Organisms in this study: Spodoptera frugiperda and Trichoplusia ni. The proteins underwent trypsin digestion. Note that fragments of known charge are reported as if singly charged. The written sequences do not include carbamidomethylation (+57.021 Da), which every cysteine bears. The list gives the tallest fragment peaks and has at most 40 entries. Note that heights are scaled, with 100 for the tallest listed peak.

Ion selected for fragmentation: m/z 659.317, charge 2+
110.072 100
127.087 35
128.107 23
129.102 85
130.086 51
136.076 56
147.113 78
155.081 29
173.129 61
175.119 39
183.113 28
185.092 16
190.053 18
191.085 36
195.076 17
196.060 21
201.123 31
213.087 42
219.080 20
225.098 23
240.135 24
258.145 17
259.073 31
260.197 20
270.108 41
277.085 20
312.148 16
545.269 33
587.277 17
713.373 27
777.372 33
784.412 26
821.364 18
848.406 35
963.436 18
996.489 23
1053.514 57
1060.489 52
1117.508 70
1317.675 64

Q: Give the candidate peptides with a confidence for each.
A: VTGPDAGAHFAM[Oxidation]K 0.99

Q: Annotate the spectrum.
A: 147.113 -> y1, 777.372 -> y7, 848.406 -> y8, 963.436 -> y9, 1060.489 -> y10, 1117.508 -> y11, 201.123 -> b2, 258.145 -> b3, 129.102 -> y1-H2O, 130.086 -> y1-NH3, 713.373 -> y7-CH4SO, 784.412 -> y8-CH4SO, 996.489 -> y10-CH4SO, 1053.514 -> y11-CH4SO, 183.113 -> b2-H2O, 240.135 -> b3-H2O, 173.129 -> a2, 127.087 -> internal GP-CO, 155.081 -> internal GP, 185.092 -> internal PD-CO, 191.085 -> internal AM[Oxidation]-CO, 213.087 -> internal PD, 219.080 -> internal AM[Oxidation], 270.108 -> internal GPD, 110.072 -> imm(H)

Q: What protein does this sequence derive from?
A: Ribosomal protein S6 kinase (S6K1, A0A9E8D139, Spodoptera frugiperda), residues 96 to 108 (shared; other genes: 1).

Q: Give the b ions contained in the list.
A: b2 and b3.